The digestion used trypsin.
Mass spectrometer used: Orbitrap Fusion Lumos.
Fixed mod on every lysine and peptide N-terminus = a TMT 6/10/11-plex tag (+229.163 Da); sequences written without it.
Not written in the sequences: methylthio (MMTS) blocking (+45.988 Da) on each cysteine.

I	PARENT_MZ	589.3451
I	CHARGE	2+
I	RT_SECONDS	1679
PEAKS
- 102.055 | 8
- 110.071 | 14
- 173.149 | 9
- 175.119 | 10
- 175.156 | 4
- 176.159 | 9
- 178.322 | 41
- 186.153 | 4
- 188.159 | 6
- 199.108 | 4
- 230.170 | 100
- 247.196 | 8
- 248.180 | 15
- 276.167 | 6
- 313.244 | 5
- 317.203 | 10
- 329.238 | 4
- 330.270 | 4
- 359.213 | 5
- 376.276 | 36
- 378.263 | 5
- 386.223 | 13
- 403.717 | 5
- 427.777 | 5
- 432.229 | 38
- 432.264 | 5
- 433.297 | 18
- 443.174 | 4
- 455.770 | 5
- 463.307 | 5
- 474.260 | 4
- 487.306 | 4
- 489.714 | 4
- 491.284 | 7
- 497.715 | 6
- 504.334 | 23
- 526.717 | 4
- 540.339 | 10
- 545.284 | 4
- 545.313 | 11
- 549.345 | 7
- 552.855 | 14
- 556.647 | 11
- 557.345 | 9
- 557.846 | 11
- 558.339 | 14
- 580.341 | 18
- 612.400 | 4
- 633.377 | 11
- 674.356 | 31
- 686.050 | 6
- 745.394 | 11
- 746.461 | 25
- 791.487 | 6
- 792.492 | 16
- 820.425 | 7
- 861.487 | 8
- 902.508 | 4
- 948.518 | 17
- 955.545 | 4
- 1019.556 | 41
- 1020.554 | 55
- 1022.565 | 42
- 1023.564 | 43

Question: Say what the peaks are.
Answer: y_1 at 376.276 | y_2 at 433.297 | y_3 at 504.334 | y_4 at 633.377 | y_5 at 746.461 | y_6 at 861.487 | b_1 at 317.203 | b_2 at 432.229 | b_3 at 545.313 | b_4 at 674.356 | b_5 at 745.394 | y_3-NH3 at 487.306 | p-H2O++ at 580.341 | imm(E) at 102.055 | intact tag at 230.170

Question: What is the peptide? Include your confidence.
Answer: SDLEAGK, probability 0.99

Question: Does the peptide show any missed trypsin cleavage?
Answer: It has none.

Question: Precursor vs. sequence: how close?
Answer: The theoretical m/z is 589.3451, which gives an error of 0.0 ppm.